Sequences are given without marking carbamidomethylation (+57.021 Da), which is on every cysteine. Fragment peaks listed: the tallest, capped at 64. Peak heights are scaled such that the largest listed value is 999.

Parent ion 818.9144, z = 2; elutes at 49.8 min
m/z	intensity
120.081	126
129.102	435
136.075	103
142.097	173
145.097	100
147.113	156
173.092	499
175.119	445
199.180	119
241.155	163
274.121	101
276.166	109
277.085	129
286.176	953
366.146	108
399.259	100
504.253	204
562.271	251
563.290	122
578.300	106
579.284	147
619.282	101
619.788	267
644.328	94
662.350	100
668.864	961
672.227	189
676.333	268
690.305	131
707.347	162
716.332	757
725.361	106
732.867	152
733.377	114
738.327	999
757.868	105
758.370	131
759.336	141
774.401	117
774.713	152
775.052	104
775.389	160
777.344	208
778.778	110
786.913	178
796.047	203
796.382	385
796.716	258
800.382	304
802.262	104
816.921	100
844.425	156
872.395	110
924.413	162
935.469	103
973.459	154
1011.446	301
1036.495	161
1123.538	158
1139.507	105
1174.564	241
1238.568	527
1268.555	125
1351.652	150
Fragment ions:
m/z 147.113: y1 +K
m/z 935.469: y8
m/z 1123.538: y10 +ST
m/z 562.271: y10++
m/z 1238.568: y11 +N[+0.9840]
m/z 619.788: y11++
m/z 1351.652: y12 +I
m/z 676.333: y12++
m/z 732.867: y13++ +L
m/z 173.092: b2 +TA
m/z 286.176: b3 +L
m/z 399.259: b4 +I
m/z 129.102: y1-H2O
m/z 1174.564: y11-CH4SO
m/z 644.328: y12-CH4SO++
m/z 145.097: a2
m/z 786.913: precursor-CH4SO++
Potential peptides:
#1 TALIN[+0.9840]STGEEVAM[+15.9949]RK [99%]
Modifications: deamidation on N5 and oxidation on M13
Formula: C67H117N19O26S
Calculated monoisotopic mass: 1635.8138 Da
Mass error: +0.3 ppm
Cleavages seen: 6 of 14
Source protein: Prelamin-A/C (LMNA, P02545)
Protein positions: 528-542

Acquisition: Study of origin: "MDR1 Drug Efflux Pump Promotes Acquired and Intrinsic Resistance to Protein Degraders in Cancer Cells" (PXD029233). The sample comes from Homo sapiens. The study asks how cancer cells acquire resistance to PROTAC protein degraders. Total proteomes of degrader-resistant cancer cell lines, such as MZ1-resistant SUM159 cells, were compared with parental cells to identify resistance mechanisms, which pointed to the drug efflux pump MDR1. Sample details: strain: SUM159; material: cancer cells; resistance: MZ1-resistant; extract: total proteome. The proteins had been digested by trypsin. The method of fragmentation was HCD.